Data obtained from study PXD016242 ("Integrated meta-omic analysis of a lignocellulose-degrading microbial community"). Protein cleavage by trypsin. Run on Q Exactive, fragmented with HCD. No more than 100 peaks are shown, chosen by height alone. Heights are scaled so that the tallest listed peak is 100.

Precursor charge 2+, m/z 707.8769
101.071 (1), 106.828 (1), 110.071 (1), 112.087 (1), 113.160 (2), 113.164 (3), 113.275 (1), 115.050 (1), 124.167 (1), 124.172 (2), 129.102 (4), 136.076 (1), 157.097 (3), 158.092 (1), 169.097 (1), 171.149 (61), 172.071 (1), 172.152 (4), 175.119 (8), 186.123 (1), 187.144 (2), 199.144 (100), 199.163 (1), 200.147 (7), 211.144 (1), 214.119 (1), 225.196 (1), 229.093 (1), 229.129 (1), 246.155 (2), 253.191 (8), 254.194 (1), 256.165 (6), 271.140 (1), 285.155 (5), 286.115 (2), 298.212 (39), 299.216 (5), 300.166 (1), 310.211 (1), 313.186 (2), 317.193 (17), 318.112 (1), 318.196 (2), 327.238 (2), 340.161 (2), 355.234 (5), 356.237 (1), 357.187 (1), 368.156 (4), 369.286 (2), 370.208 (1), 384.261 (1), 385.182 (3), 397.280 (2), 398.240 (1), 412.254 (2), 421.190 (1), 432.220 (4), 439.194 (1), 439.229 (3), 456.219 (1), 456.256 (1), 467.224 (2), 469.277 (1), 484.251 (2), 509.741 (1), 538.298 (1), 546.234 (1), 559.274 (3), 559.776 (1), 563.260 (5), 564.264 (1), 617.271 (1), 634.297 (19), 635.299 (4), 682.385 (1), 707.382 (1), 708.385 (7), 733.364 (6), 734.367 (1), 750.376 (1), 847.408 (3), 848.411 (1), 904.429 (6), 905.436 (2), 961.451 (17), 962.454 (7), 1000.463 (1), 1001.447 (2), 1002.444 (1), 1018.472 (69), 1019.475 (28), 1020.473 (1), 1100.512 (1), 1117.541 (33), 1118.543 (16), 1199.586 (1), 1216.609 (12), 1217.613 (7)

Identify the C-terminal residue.
Arginine, i.e. R.

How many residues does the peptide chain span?
It has 15 residues.

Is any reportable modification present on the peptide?
No modifications to list.

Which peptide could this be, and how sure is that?
VVVVGGGNVAMDAAR
Confidence: 99%

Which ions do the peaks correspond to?
* 175.12 = y1
* 246.16 = y2
* 317.19 = y3
* 432.22 = y4
* 563.26 = y5
* 634.30 = y6
* 733.36 = y7
* 847.41 = y8
* 904.43 = y9
* 961.45 = y10
* 1018.47 = y11
* 509.74 = y11(2+)
* 1117.54 = y12
* 559.27 = y12(2+)
* 1216.61 = y13
* 199.14 = b2
* 298.21 = b3
* 397.28 = b4
* 682.39 = b8
* 158.09 = y1-NH3
* 229.13 = y2-NH3
* 300.17 = y3-NH3
* 546.23 = y5-NH3
* 617.27 = y6-NH3
* 1000.46 = y11-H2O
* 1001.45 = y11-NH3
* 1100.51 = y12-NH3
* 1199.59 = y13-NH3
* 171.15 = a2
* 369.29 = a4
* 115.05 = int GG
* 129.10 = int VG-CO
* 157.10 = int VG
* 172.07 = int GN
* 186.12 = int NV-CO
* 214.12 = int NV
* 229.09 = int GGN
* 256.17 = int VVG
* 271.14 = int GNV
* 285.16 = int NVA
* 286.12 = int GGGN
* 313.19 = int VVGG
* 318.11 = int AMD
* 355.23 = int VVVG
* 112.09 = imm R-NH3
* 172.15 = a2+i
* 200.15 = b2+i
* 299.22 = b3+i
* 318.20 = y3+i
* 356.24 = int VVVG+i
* 559.78 = y12(2+)+i
* 564.26 = y5+i
* 635.30 = y6+i
* 734.37 = y7+i
* 848.41 = y8+i
* 905.44 = y9+i
* 962.45 = y10+i
* 1002.44 = y11-NH3+i
* 1019.48 = y11+i
* 1020.47 = y11+2i
* 1118.54 = y12+i
* 1217.61 = y13+i

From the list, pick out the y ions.
y1, y2, y3, y4, y5, y6, y7, y8, y9, y10, y11, y12 and y13.

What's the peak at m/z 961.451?
Assignment for m/z 961.451: y10, i.e. the last 10 residues (GGNVAMDAAR), charge 1+.

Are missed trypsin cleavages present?
Count: 0.